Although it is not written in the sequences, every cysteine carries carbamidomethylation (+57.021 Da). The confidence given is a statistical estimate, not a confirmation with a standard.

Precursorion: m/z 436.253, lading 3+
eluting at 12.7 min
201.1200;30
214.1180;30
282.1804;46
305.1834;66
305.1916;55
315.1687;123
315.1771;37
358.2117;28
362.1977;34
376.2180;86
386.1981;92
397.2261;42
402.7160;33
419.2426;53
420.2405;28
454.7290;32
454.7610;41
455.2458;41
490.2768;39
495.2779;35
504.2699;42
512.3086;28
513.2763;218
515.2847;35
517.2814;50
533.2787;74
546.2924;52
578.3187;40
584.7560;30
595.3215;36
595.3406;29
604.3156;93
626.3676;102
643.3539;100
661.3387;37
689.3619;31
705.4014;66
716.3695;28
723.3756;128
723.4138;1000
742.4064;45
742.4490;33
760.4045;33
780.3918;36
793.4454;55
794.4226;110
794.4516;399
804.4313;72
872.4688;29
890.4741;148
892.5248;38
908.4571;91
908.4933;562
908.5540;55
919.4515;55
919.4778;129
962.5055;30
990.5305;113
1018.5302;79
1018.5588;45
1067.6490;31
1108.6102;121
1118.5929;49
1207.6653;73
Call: VVTVNAPLHAGTK - 99%
Modifications: none | Molecular formula: C58H99N17O17 | Theoretical neutral mass: 1305.7405 Da | Backbone bonds with an ion: 8 of 12 | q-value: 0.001 | Neutral mass: 1305.737 Da | Termini: one end was not made by the enzyme | Residues whose order the peaks leave open: T3-V4, G11-K13
Annotated peaks: 305.1834 y3+ | 376.2180 y4+ | 513.2763 y5+ | 626.3676 y6+ | 723.4138 y7+ | 794.4516 y8+ | 908.4933 y9+ | 1108.6102 y11+ | 358.2117 y4-H2O+ | 705.4014 y7-H2O+ | 890.4741 y9-H2O+ | 990.5305 y10-NH3+ | 495.2779 y10-H2O++ | 546.2924 y11-NH3++ | 595.3406 y12-H2O++ | 282.1804 b3-H2O+ | 214.1180 int. VN | 315.1687 int. TVN | 419.2426 int. APLH

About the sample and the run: Proteolysis was carried out with trypsin. Run on autoflex, fragmented with CID.